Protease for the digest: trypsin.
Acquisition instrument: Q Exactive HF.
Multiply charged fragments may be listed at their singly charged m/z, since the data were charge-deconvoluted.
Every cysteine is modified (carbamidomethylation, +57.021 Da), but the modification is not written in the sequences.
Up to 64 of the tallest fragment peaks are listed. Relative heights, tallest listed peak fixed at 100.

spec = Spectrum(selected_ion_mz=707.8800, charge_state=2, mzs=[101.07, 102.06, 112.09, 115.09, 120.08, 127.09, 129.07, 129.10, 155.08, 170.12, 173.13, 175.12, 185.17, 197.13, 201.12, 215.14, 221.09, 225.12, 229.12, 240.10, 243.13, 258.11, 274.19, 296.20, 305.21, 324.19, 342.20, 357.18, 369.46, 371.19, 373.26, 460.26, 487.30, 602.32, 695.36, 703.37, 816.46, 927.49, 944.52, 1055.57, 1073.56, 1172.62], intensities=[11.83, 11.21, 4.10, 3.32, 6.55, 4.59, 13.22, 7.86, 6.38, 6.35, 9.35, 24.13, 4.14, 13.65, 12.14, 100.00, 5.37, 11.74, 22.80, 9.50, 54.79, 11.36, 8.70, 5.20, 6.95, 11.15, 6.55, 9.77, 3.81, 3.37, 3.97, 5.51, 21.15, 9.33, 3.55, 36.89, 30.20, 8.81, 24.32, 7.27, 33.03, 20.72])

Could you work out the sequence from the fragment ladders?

Precursor record: m/z 707.8800 | charge 2+ | neutral mass 1413.745 Da.

y series (read from the C-terminus; start 19.018, water plus a proton):
y1 175.12: +156.10 = R
y2 274.19: +99.07 = V
y3 373.26: +99.07 = V
y4 487.30: +114.04 = N
y5 602.32: +115.02 = D
y6 703.37: +101.05 = T
y7 816.46: +113.09 = L/I
y8 944.52: +128.06 = Q
y9 1073.56: +129.04 = E
y10 1172.62: +99.06 = V
MH+ exceeds the last y ion by 242.13, corresponding to possibly E + L/I, or K + N (order not shown)

b ladder, starting at 1.007 for a proton, read from the N-terminus:
b2 243.13: +242.12 = possibly E + L/I, or K + N (order not shown)
b3 342.20: +99.07 = V

Sequence with mass gaps: <gap 242.12>VEQLTDNVVR. I and L are not distinguished.

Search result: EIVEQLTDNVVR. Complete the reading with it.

242.12 = EI (calculated 242.127)
The peptide's calculated mass is 1413.746 Da.

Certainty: 99%
Fragment ions: {"101.07": "immonium Q", "102.06": "a1", "112.09": "immonium R-NH3", "175.12": "y1", "201.12": "internal VE-CO", "215.14": "a2", "225.12": "b2-H2O", "229.12": "internal VE", "240.10": "internal EQ-H2O", "243.13": "b2", "258.11": "internal EQ", "274.19": "y2", "324.19": "b3-H2O", "342.20": "b3", "357.18": "internal VEQ", "371.19": "internal EQL", "373.26": "y3", "487.30": "y4", "602.32": "y5", "695.36": "b6-NH3", "703.37": "y6", "816.46": "y7", "927.49": "y8-NH3", "944.52": "y8", "1073.56": "y9", "1172.62": "y10"}